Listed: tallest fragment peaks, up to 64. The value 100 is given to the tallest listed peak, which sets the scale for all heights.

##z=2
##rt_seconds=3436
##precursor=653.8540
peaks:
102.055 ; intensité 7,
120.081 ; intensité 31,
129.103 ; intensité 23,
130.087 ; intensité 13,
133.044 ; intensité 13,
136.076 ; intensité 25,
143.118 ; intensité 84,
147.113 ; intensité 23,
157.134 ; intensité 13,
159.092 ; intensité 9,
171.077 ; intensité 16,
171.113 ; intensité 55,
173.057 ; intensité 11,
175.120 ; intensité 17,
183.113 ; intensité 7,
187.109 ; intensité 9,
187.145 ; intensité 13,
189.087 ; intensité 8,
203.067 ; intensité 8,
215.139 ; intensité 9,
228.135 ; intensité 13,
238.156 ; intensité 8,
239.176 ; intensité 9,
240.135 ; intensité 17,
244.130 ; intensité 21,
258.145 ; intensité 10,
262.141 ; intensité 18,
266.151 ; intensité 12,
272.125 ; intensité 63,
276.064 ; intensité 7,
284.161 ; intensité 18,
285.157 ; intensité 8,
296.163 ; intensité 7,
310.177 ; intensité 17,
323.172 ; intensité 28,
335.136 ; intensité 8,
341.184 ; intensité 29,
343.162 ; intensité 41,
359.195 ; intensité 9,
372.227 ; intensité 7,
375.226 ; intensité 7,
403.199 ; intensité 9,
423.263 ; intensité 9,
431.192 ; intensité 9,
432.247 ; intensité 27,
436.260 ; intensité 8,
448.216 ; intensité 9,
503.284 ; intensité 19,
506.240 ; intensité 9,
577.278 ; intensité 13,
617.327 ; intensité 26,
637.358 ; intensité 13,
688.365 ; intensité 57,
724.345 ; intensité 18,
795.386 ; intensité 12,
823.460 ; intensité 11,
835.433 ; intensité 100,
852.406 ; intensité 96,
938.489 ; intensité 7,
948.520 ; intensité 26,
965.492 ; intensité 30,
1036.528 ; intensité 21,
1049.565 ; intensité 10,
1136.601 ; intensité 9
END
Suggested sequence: GLSTLFANAGLDK
ID confidence: confident
Mods: none
Molecular formula: C58H95N15O19
Intensity explained: 51%
Bonds covered: 11 of 12
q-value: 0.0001
Annotation:
imm F 120.081
y1-H2O 129.103
y1-NH3 130.087
a2 143.118
y1 147.113
internal ST-H2O 171.077
b2 171.113
internal TL-CO 187.145
internal ST 189.087
internal TL 215.139
b3-H2O 240.135
y2-H2O 244.130
b3 258.145
y2 262.141
b4-H2O 341.184
b4 359.195
y3 375.226
y4 432.247
y5 503.284
y6 617.327
y7 688.365
y8 835.433
y9 948.520
y10 1049.565
y11 1136.601
Apparently also in the isolation window: DGVAIGAFAAMER (2+, m/z 654.32): b2 173.057, y1 175.120, b3 272.125, b4 343.162, y4 506.240, y5 577.278, y6 724.345, y7 795.386, y8 852.406, y9 965.492, y10 1036.528

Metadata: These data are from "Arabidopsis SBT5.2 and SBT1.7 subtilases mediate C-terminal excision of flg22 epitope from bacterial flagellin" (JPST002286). The sample: organism: Arabidopsis thaliana; strain: Columbia; material: submerged culture medium; genotype: wild type; medium: B5 liquid medium with 1% sucrose; extract: Lys-C/trypsin digest. Protease for the digest: trypsin. For these measurements the instrument was Q Exactive and fragmentation was done by HCD.